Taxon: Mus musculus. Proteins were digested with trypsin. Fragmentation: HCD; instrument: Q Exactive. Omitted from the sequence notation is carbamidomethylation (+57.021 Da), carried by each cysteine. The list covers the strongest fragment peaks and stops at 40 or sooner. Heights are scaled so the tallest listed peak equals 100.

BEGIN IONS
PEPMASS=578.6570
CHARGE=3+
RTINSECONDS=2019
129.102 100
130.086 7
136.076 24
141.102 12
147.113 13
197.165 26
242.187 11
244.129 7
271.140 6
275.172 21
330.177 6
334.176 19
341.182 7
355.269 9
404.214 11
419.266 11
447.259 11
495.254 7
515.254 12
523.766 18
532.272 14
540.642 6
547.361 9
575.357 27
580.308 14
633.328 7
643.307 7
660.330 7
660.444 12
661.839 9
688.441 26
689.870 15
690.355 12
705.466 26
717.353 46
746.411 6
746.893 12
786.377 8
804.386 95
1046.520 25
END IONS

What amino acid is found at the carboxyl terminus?
Lysine, symbol K.

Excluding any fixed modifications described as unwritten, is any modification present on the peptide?
Yes, it bears a diglycine remnant of ubiquitin on K7.

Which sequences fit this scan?
KILGYIK(gg)SGQQEGAK
P(correct): 0.99

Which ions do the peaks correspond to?
129.102 = y1-H2O, 804.386 = y8, 717.353 = y7, 575.357 = b5, 688.441 = b6, 1046.520 = y9, 136.076 = Imm-Y, 275.172 = y3, 334.176 = LGY internal, 523.766 = y9 2+, 580.308 = y10 2+, 532.272 = y5, 147.113 = y1, 660.444 = a6, 515.254 = K(gg)SGQ internal, 690.355 = y12 2+, 746.893 = y13 2+, 447.259 = ILGY internal, 404.214 = y4, 242.187 = b2, 661.839 = y11 2+, 355.269 = b3, 547.361 = a5, 786.377 = y8-H2O, 130.086 = y1-NH3, 660.330 = y6, 643.307 = y6-NH3, 330.177 = K(gg)S internal

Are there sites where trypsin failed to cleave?
It contains 1, located after K1.

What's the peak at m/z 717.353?
The identity of the m/z 717.353 peak is y7: the last 7 residues (GQQEGAK), charge 1+.

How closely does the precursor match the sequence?
The calculated value is m/z 578.6563, and the resulting error is +1.1 ppm.

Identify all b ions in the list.
b2, b3, b5 and b6.